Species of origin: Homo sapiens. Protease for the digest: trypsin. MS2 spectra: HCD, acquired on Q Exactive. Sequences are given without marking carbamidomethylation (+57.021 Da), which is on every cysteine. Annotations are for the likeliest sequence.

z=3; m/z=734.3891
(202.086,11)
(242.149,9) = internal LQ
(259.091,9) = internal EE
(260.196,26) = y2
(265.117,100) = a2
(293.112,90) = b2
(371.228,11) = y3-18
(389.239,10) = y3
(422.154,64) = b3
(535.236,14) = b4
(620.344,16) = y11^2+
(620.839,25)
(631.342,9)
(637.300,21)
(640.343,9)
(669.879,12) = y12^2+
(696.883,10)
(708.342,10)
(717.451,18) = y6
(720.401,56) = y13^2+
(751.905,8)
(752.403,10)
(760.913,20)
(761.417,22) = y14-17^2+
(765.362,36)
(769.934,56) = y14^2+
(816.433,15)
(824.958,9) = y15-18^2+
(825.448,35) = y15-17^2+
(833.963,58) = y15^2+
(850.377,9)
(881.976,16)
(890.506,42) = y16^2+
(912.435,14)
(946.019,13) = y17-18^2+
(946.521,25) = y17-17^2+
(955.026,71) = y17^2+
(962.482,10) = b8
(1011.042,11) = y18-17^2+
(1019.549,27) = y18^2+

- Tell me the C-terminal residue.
  It is lysine (K).

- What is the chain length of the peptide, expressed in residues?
  19 residues in total.

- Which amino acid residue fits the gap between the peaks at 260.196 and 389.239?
  Here the gap is 129.043, a match for glutamate (E) with its residue mass of 129.043.

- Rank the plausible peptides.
  YEELQVTVGRHGDSLKEIK
Est. probability: 99%

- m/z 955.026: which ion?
  m/z 955.026: y17^2+, the last 17 residues (ELQVTVGRHGDSLKEIK), charge 2+.

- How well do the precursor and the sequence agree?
  The deviation from the calculated m/z of 734.3902 is -1.5 ppm.

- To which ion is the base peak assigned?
  The annotation at m/z 265.117 is a2, which stands for the first 2 residues (YE), charge 1+, minus CO.